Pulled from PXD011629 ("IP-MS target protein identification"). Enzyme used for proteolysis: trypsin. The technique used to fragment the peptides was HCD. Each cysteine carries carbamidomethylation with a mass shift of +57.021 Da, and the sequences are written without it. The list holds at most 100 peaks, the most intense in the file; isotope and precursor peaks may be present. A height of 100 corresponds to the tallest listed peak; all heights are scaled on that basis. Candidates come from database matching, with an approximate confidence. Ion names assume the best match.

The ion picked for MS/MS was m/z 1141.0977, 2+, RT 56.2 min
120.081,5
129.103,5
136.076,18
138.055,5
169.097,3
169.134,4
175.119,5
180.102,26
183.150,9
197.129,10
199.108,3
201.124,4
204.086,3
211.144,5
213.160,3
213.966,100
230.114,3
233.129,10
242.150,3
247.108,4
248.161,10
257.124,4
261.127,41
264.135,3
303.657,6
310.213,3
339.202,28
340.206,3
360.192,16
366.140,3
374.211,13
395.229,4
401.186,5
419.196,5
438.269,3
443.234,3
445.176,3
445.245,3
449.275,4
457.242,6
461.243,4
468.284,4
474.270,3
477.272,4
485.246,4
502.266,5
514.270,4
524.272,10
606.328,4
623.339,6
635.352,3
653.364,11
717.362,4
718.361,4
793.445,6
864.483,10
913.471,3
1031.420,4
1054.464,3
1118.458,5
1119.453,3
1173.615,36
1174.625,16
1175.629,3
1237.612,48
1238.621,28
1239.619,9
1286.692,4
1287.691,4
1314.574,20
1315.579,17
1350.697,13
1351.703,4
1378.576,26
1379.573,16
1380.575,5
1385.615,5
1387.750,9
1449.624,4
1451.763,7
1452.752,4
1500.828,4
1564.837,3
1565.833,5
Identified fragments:
m/z 248.161: y2+ +TK
m/z 395.229: y3+ +F
m/z 524.272: y4+ +E
m/z 623.339: y5+ +V
m/z 793.445: y7+ +GL
m/z 864.483: y8+ +A
m/z 1237.612: y11+ +PM[Oxidation]E
m/z 1350.697: y12+ +L
m/z 1564.837: y14+ +LT
m/z 261.127: b2+ +LM[Oxidation]
m/z 374.211: b3+ +I
m/z 461.243: b4+ +S
m/z 717.362: b7+ +AGQ
m/z 129.103: y1-H2O+
m/z 1173.615: y11-CH4SO+
m/z 1286.692: y12-CH4SO+
m/z 1387.750: y13-CH4SO+
m/z 1500.828: y14-CH4SO+
m/z 197.129: b2-CH4SO+
m/z 310.213: b3-CH4SO+
m/z 443.234: b4-H2O+
m/z 468.284: b5-CH4SO+
m/z 514.270: b5-H2O+
m/z 653.364: b7-CH4SO+
m/z 233.129: a2+
m/z 242.150: internal AGL
m/z 257.124: internal AGQ
m/z 419.196: internal M[Oxidation]ISA
m/z 445.176: internal PM[Oxidation]EA
m/z 120.081: F immonium
m/z 1174.625: y11-CH4SO+ M+1
m/z 1175.629: y11-CH4SO+ M+2
m/z 1238.621: y11+ M+1
m/z 1239.619: y11+ M+2
m/z 1287.691: y12-CH4SO+ M+1
m/z 1351.703: y12+ M+1
m/z 1565.833: y14+ M+1
Rank 1: LM[Oxidation]ISAGQLTLPM[Oxidation]EAGLVEFTK
Chance of being right: 0.99
Modifications: oxidation on M2 and oxidation on M12
Elemental formula: C101H169N23O32S2
Precursor error: +2.8 ppm
Cleavages seen: 12 of 20
From protein: Lysophosphatidylcholine acyltransferase 2 (LPCAT2, Q7L5N7)
Species: Homo sapiens
Neutral mass: 2280.181 Da